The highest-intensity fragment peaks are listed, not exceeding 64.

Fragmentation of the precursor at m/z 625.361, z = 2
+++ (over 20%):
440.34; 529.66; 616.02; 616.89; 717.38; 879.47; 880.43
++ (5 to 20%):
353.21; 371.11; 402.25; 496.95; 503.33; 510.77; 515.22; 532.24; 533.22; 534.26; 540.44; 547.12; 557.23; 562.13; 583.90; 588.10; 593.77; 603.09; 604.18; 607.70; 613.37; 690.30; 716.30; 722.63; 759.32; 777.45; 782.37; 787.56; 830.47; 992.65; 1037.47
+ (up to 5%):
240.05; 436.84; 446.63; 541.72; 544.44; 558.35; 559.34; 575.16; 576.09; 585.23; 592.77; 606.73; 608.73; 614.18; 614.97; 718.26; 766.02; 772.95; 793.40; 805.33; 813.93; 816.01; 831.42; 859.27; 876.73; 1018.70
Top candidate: EQLPPGILGPTK [highly likely]
PTMs: none
Formula: C57H96N14O17
Calculated monoisotopic mass: 1248.7078 Da
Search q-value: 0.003
Organism: Ceratopteris richardii
Assigned peaks: y4 402.25 | y5 515.22 | y8 782.37 | y9 879.47 | y9^2+ 440.34 | y10 992.65 | y10^2+ 496.95 | b3 371.11 | b2-H2O 240.05 | b3-H2O 353.21 | b5-H2O 547.12 | b6-H2O 604.18 | b7-H2O 717.38 | b8-H2O 830.47 | p-H2O^2+ 616.02 | y9 M+1 880.43

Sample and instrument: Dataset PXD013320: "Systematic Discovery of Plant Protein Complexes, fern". The biological material was derived from Ceratopteris richardii. The sample: run type: fraction series; material: frond extract; extract: native extract, size exclusion chromatography. The protein sample was treated with trypsin for digestion. MS used: Orbitrap Fusion. Fragment masses are of low resolution, good to about 0.5 m/z.